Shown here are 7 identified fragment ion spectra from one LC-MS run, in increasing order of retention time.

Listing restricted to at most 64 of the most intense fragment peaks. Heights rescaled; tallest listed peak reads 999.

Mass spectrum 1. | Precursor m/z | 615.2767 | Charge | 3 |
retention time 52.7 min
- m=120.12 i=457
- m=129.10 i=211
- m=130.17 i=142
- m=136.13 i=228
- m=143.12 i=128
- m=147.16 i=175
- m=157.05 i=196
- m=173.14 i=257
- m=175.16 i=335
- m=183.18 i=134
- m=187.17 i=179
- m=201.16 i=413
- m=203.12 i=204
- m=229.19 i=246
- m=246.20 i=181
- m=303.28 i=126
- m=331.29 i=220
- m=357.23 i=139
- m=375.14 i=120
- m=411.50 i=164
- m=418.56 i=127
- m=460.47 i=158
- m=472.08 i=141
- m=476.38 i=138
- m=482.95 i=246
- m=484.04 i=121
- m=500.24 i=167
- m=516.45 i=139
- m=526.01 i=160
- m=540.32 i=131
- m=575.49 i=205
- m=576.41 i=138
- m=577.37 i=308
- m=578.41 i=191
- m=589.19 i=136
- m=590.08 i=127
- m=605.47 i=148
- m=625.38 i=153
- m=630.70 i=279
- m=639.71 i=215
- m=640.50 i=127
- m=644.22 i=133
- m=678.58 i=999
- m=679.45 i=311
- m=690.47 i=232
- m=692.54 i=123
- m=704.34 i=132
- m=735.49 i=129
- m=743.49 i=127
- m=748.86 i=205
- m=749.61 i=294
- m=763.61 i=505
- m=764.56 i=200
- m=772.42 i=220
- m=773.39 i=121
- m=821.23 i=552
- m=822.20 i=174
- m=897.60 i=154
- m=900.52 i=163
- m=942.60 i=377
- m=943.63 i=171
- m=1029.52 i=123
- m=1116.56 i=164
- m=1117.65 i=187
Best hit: SDDGIFEDEFIEDRR as its M+1 isotope
Confidence in the match: high
Modifications: none | Intensity explained: 31% | Organism: Exaiptasia diaphana | Neutral mass: 1842.808 Da (M+1 peak)
Assigned peaks:
m/z 120.12: immonium F
m/z 175.16: y1
m/z 203.12: b2
m/z 331.29: y2
m/z 375.14: b4
m/z 482.95: y7++
m/z 540.32: y8++
m/z 575.49: y4
m/z 678.58: y10++
m/z 690.47: b12-H2O++
m/z 763.61: y12++
m/z 821.23: y13++

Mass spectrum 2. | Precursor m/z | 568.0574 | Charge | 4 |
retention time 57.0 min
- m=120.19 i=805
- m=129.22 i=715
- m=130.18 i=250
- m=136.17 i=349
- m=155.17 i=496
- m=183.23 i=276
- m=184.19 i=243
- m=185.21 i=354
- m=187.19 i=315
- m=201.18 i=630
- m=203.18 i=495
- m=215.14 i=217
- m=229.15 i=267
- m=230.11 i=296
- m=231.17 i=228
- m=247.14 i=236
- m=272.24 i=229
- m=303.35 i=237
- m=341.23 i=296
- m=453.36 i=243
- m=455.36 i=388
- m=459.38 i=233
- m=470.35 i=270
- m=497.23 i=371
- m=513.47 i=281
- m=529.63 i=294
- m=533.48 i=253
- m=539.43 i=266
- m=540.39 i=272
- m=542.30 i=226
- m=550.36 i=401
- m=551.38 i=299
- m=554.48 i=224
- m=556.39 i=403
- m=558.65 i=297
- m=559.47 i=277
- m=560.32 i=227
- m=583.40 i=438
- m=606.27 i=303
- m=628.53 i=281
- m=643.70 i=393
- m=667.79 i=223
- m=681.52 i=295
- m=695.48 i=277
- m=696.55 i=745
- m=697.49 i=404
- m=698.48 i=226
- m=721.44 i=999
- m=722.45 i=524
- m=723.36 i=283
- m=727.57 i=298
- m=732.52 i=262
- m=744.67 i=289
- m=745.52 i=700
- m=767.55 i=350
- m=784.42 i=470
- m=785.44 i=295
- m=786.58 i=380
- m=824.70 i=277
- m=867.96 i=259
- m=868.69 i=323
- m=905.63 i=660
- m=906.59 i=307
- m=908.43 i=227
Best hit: VMDLFTVKPIDQNALIEHGK as its M+1 isotope
Confidence in the match: high
Modifications: none | Intensity explained: 26% | Organism: Exaiptasia diaphana | Neutral mass: 2268.200 Da (M+1 peak)
Assigned peaks:
m/z 120.19: immonium F
m/z 129.22: y1-H2O
m/z 203.18: a2
m/z 341.23: y3
m/z 453.36: y4-NH3
m/z 459.38: b4
m/z 470.35: y4
m/z 583.40: y5
m/z 606.27: b5
m/z 696.55: y6
m/z 697.49: y6 isotope
m/z 767.55: y7
m/z 905.63: y16++

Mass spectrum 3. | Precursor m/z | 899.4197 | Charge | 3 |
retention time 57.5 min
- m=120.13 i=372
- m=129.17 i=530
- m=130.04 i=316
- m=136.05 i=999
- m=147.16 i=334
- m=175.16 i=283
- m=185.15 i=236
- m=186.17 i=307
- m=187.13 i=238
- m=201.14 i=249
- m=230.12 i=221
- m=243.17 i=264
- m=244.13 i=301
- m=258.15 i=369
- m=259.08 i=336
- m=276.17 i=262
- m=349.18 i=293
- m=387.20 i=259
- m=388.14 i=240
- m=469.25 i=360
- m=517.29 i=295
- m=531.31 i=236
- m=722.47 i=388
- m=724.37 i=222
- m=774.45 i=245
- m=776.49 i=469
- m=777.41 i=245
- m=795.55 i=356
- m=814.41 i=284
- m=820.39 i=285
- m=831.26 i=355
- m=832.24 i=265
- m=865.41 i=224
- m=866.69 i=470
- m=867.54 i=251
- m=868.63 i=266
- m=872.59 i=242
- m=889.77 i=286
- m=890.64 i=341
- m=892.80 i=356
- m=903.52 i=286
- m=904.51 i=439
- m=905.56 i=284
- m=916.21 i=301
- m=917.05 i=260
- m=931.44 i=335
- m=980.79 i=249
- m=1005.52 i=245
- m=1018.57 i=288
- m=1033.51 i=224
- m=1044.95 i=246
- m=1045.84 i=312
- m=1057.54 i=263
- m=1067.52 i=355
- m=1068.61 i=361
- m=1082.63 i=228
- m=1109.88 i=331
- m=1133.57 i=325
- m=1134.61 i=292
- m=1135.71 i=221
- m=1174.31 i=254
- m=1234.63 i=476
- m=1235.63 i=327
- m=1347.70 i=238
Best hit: YGQEEEEVAALELTDDEKEIQEK as its M+1 isotope
Confidence in the match: high
Modifications: none | Intensity explained: 45% | Neutral mass: 2695.237 Da (M+1 peak)
Assigned peaks:
m/z 129.17: y1-H2O
m/z 136.05: immonium Y
m/z 147.16: y1
m/z 175.16: b3++
m/z 276.17: y2
m/z 349.18: b3
m/z 387.20: y3-NH3
m/z 517.29: y4
m/z 722.47: b13-H2O++
m/z 774.45: y6
m/z 795.55: y13++
m/z 831.26: y14++
m/z 865.41: b7
m/z 866.69: y15++
m/z 903.52: y7
m/z 916.21: y16++
m/z 980.79: y17++
m/z 1018.57: y8
m/z 1044.95: y18++
m/z 1109.88: y19++
m/z 1133.57: y9
m/z 1134.61: y9 isotope
m/z 1174.31: y20++
m/z 1234.63: y10
m/z 1235.63: y10 isotope
m/z 1347.70: y11

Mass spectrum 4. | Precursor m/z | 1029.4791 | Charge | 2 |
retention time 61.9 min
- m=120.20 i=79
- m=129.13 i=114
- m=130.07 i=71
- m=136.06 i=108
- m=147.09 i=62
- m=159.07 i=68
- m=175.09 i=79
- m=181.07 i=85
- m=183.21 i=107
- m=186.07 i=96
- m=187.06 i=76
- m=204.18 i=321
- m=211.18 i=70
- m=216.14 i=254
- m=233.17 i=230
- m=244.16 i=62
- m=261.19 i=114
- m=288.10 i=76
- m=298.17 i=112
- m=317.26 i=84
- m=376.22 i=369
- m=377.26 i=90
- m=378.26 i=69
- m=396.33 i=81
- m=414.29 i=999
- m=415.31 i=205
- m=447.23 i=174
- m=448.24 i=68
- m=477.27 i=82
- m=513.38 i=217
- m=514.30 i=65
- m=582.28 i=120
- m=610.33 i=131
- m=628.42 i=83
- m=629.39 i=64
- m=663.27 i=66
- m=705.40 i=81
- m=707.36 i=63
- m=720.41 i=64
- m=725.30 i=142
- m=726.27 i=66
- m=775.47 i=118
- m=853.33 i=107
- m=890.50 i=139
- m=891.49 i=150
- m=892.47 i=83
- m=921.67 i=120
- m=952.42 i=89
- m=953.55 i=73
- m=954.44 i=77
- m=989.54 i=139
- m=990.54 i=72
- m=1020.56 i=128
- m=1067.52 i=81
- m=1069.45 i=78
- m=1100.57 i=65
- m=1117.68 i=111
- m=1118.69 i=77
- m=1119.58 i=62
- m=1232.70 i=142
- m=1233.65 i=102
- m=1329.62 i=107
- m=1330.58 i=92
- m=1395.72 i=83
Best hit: SQPYDAYDQVDFDVPIGK as its M+1 isotope
Confidence in the match: high
Modifications: none | Intensity explained: 52% | Organism: Exaiptasia diaphana | Neutral mass: 2056.944 Da (M+1 peak)
Assigned peaks:
m/z 120.20: immonium F
m/z 129.13: y1-H2O
m/z 136.06: immonium Y
m/z 147.09: y1
m/z 186.07: y2-H2O
m/z 204.18: y2
m/z 216.14: b2
m/z 317.26: y3
m/z 396.33: y4-H2O
m/z 414.29: y4
m/z 415.31: y4 isotope
m/z 513.38: y5
m/z 514.30: y5 isotope
m/z 610.33: y6-H2O
m/z 628.42: y6
m/z 775.47: y7
m/z 890.50: y8
m/z 921.67: y16++
m/z 989.54: y9
m/z 990.54: y9 isotope
m/z 1100.57: y10-NH3
m/z 1117.68: y10
m/z 1118.69: y10 isotope
m/z 1232.70: y11
m/z 1233.65: y11 isotope
m/z 1395.72: y12

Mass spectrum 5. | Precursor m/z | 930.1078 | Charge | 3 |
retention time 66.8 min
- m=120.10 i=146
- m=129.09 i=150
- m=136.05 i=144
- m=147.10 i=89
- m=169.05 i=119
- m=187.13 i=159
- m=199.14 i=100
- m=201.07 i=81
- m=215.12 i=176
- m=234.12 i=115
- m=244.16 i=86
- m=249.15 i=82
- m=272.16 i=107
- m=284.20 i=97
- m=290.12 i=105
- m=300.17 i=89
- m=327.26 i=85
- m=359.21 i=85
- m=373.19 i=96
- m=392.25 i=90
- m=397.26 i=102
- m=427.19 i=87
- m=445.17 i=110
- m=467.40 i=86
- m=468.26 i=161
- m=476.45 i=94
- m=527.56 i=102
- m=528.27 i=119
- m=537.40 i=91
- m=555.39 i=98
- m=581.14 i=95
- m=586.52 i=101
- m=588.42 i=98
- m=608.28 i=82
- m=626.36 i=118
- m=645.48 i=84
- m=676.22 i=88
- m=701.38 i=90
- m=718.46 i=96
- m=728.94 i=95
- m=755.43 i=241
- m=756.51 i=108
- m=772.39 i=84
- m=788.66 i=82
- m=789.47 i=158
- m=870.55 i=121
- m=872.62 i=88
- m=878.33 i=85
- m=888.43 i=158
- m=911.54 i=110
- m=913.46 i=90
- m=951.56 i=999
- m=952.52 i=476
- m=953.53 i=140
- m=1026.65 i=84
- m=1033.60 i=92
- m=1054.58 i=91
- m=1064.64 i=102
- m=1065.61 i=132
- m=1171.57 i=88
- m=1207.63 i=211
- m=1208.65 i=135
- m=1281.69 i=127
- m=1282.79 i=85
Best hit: DVTM[Oxidation]YYVTTVTSEGC[Carbamidomethyl]IPVSSIAYSK as its M+1 isotope
Confidence in the match: high
Modifications: oxidation on M4 and carbamidomethylation on C15 | Intensity explained: 52% | Organism: Exaiptasia diaphana | Neutral mass: 2787.302 Da (M+1 peak)
Assigned peaks:
m/z 136.05: immonium Y
m/z 147.10: y1
m/z 187.13: a2
m/z 199.14: y3++
m/z 215.12: b2
m/z 234.12: y2
m/z 397.26: y3
m/z 445.17: b4-H2O
m/z 468.26: y4
m/z 476.45: y9++
m/z 608.28: b5-H2O
m/z 626.36: b5
m/z 755.43: y7
m/z 756.51: y7 isotope
m/z 789.47: b6
m/z 888.43: b7
m/z 951.56: y9
m/z 952.52: y9 isotope
m/z 1064.64: y10
m/z 1171.57: b10-H2O
m/z 1207.63: y11-NH3
m/z 1208.65: y11-NH3 isotope
m/z 1281.69: y12
m/z 1282.79: y12 isotope

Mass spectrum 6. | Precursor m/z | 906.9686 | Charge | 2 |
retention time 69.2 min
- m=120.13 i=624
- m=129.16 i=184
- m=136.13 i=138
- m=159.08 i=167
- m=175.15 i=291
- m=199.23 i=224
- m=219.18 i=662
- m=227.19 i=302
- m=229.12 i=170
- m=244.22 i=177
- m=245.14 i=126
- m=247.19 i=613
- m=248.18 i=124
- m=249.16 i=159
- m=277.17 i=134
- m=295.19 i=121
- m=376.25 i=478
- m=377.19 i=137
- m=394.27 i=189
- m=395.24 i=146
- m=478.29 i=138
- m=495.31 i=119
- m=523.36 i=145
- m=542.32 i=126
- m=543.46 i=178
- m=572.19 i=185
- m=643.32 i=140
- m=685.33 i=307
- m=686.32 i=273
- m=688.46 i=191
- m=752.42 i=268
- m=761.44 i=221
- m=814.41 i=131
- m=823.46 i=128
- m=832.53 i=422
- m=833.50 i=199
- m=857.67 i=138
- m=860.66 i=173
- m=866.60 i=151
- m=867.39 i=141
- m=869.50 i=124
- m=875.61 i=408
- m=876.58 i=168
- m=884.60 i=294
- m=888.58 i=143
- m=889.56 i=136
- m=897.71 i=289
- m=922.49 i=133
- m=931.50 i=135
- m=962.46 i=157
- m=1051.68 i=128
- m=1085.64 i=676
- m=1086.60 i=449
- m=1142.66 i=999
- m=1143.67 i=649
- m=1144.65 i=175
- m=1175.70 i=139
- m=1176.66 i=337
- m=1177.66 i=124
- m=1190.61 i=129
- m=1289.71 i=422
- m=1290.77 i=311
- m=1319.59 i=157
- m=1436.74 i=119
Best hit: FVEFFGPGVASLSIADR as its M+1 isotope
Confidence in the match: high
Modifications: none | Intensity explained: 51% | Neutral mass: 1811.923 Da (M+1 peak)
Assigned peaks:
m/z 175.15: y1
m/z 219.18: a2
m/z 229.12: b2-H2O
m/z 247.19: b2
m/z 376.25: b3
m/z 377.19: b3 isotope
m/z 495.31: a4
m/z 523.36: b4
m/z 543.46: y11++
m/z 761.44: y7
m/z 832.53: y8
m/z 833.50: y8 isotope
m/z 897.71: p-H2O++
m/z 931.50: y9
m/z 962.46: b9-H2O
m/z 1051.68: b10
m/z 1085.64: y11
m/z 1086.60: y11 isotope
m/z 1142.66: y12
m/z 1143.67: y12 isotope
m/z 1289.71: y13
m/z 1290.77: y13 isotope
m/z 1436.74: y14

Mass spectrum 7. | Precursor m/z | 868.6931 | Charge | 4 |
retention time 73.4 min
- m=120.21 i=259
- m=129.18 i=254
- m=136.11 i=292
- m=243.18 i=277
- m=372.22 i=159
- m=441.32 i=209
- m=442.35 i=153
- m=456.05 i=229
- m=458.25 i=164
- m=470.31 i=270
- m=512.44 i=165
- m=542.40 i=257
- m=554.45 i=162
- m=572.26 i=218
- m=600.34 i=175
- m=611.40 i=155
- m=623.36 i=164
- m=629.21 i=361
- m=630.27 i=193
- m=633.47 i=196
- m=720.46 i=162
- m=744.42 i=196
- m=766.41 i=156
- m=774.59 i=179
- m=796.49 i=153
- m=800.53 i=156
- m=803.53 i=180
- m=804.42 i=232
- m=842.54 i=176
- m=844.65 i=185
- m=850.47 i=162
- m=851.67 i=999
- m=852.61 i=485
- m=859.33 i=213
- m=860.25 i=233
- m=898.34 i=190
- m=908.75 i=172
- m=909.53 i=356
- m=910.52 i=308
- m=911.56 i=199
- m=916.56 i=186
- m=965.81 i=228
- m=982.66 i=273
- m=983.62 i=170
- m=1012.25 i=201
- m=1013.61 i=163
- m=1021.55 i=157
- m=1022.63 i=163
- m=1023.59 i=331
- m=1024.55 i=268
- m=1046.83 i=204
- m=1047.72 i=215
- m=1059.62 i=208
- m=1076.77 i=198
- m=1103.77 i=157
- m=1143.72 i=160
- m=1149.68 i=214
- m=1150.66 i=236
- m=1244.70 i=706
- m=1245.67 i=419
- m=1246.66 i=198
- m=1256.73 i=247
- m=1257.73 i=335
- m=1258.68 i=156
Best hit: NNKLPIDDLIELEFDPSC[Carbamidomethyl]LPSETSPVFKPR as its M+1 isotope
Confidence in the match: fairly high
Modifications: carbamidomethylation on C18 | Intensity explained: 29% | Organism: Exaiptasia diaphana | Neutral mass: 3470.743 Da (M+1 peak)
Assigned peaks:
m/z 120.21: immonium F
m/z 372.22: y6++
m/z 456.05: b8++
m/z 470.31: b4
m/z 512.44: b9++
m/z 633.47: b11++
m/z 851.67: y15++
m/z 982.66: y17++
m/z 1023.59: b9
m/z 1024.55: b9 isotope
m/z 1103.77: y19++
m/z 1244.70: y11
m/z 1245.67: y11 isotope

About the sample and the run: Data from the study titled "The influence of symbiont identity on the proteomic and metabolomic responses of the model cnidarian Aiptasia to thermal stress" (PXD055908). Sampled organism(s): Exaiptasia diaphana. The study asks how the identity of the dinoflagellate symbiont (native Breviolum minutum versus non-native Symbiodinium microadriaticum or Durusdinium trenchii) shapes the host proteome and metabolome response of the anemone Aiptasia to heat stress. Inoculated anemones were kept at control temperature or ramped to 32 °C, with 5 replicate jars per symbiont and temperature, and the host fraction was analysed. Conditions of this sample: material: host tissue fraction (symbionts removed). Protein digestion was performed with trypsin. Setup: Orbitrap Fusion Lumos, HCD. Fragments were measured at unit resolution, so match them within 0.5 m/z.